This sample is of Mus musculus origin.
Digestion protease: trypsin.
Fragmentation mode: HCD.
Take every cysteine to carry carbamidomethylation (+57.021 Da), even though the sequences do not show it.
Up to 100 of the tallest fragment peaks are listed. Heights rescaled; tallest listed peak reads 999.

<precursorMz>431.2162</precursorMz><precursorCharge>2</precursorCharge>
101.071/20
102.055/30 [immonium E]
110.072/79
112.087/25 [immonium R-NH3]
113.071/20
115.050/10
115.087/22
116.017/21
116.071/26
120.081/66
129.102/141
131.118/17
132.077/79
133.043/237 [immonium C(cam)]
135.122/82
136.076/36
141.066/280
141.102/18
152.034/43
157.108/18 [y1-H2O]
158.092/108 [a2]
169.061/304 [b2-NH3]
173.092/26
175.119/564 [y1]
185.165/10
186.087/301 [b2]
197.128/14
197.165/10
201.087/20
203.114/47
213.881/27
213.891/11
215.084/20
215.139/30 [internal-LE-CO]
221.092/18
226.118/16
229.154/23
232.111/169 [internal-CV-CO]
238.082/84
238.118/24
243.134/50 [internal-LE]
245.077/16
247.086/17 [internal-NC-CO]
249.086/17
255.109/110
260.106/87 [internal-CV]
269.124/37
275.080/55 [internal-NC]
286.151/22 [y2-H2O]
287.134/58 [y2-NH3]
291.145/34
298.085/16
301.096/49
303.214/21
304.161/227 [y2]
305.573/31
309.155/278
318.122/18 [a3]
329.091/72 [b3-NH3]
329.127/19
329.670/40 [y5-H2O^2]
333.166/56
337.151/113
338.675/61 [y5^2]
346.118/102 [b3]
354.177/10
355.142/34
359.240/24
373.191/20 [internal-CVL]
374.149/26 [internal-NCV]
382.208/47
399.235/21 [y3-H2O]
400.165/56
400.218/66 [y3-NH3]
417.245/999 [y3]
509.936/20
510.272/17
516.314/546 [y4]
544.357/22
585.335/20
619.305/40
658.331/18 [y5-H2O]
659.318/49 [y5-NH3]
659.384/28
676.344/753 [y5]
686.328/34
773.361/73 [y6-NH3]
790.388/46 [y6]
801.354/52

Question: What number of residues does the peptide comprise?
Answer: It has 7 residues.

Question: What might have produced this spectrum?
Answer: ANCVLER
Assignment confidence: almost certain

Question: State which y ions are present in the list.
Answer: y1, y2, y3, y4, y5 and y6.

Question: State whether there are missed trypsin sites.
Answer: There are none.